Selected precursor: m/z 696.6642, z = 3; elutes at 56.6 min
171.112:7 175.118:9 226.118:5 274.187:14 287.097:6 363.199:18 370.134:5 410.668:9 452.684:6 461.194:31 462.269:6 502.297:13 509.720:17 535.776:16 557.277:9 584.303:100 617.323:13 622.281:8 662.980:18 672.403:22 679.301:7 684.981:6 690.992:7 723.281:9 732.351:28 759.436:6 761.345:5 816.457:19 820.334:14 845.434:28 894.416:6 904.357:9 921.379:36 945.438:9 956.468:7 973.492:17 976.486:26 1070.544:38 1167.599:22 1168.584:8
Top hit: TPGNDH[Carbamidomethyl]QNPPQIDDVEVR
P(correct): 60%
Also possible: TPGND[Carbamidomethyl]HQNPPQIDDVEVR - 5%
Same sequence; the site is what is uncertain.
Fragment ions, assuming the first:
171.112 7 a2
175.118 9 y1
226.118 5 internal-PQ
274.187 14 y2
287.097 6 internal-GND
363.199 18 n/a
370.134 5 n/a
410.668 9 n/a
452.684 6 b8-NH3²⁺
461.194 31 b8²⁺
462.269 6 n/a
502.297 13 y4
509.720 17 b9²⁺
535.776 16 y9²⁺
557.277 9 n/a
584.303 100 y10²⁺
617.323 13 y5
622.281 8 b11²⁺
662.980 18 y17³⁺
672.403 22 n/a
679.301 7 n/a
684.981 6 n/a
690.992 7 precursor-NH3³⁺
723.281 9 n/a
732.351 28 y6
759.436 6 n/a
761.345 5 n/a
816.457 19 n/a
820.334 14 n/a
845.434 28 y7
894.416 6 n/a
904.357 9 b8-NH3
921.379 36 b8
945.438 9 y16²⁺
956.468 7 y8-NH3
973.492 17 y8
976.486 26 n/a
1070.544 38 y9
1167.599 22 y10
1168.584 8 n/a

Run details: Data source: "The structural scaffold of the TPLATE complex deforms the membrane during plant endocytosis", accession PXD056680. The sample was sourced from Arabidopsis thaliana. Peptides were produced with trypsin as the protease.